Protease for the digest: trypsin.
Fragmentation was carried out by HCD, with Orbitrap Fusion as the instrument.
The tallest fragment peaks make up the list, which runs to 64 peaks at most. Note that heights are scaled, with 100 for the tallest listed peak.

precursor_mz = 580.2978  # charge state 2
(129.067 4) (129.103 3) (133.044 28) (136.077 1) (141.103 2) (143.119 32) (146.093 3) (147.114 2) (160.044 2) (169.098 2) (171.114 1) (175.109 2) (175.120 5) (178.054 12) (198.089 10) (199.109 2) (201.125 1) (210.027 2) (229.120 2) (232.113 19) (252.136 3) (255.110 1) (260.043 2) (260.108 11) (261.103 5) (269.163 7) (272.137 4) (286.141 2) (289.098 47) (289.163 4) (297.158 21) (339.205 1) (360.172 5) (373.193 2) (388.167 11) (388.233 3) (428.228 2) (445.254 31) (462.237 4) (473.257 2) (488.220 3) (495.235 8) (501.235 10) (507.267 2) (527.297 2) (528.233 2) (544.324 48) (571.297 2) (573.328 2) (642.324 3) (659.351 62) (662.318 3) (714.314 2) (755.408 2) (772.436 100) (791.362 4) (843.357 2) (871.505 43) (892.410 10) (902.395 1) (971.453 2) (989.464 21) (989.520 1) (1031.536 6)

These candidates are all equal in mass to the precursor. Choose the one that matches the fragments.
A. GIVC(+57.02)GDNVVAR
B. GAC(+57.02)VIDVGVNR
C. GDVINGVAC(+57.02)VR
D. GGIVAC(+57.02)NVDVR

The answer is GAC(+57.02)VIDVGVNR, option B.

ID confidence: confident
Interpreted peaks: b2+ (129.07), imm(C(cam)) (133.04), y1+ (175.12), int(ID-CO) (201.13), int(ID) (229.12), int(C(+57.02)V-CO) (232.11), int(C(+57.02)V) (260.11), a3+ (261.10), y2-NH3+ (272.14), b3+ (289.10), y2+ (289.16), a4+ (360.17), int(C(+57.02)VI) (373.19), b4+ (388.17), y3+ (388.23), y4-NH3+ (428.23), y4+ (445.25), int(C(+57.02)VID) (488.22), y9-H2O++ (507.27), y5-NH3+ (527.30), y5+ (544.32), parent-H2O++ (571.30), y6-NH3+ (642.32), y6+ (659.35), y7-NH3+ (755.41), y7+ (772.44), y8+ (871.51), y9+ (1031.54)